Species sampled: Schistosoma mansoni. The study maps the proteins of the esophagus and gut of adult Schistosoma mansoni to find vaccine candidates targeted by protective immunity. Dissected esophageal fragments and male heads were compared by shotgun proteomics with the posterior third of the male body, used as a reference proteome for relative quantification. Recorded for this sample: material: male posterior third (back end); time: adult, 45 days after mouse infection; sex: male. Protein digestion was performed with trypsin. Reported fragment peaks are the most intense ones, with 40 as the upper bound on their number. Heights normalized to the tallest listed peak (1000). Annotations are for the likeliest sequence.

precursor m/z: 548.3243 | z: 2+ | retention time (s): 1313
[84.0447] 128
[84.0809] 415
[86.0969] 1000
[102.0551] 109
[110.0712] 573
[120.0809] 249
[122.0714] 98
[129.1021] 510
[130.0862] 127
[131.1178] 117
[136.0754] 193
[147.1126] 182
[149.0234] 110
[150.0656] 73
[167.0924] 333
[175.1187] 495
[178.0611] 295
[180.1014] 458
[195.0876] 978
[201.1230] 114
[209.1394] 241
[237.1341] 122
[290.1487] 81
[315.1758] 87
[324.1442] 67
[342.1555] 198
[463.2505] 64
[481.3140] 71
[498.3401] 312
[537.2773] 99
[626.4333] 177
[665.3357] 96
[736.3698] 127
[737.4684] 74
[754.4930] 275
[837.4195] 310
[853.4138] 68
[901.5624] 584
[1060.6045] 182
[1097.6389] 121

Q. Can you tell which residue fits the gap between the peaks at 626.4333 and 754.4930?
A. Gap: 128.0597 | Match: glutamine (Q) | Residue mass: 128.0586

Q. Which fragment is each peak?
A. imm Q-NH3 (84.0447), imm K-NH3 (84.0809), imm L/I (86.0969), imm H (110.0712), imm F (120.0809), a_2 (167.0924), y_1 (175.1187), b_2 (195.0876), b_3-H2O (324.1442), b_3 (342.1555), y_4-NH3 (481.3140), y_4 (498.3401), y_5 (626.4333), y_6-NH3 (737.4684), y_6 (754.4930), y_7 (901.5624)

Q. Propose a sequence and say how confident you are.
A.
#1 GHFQKPILR 0.99
Likely interfering peptide: IM[+15.9949]TAQAYQR, 2+, precursor 549.27. Ions: y_4 (537.2773), y_5 (665.3357), y_6 (736.3698), y_7 (837.4195)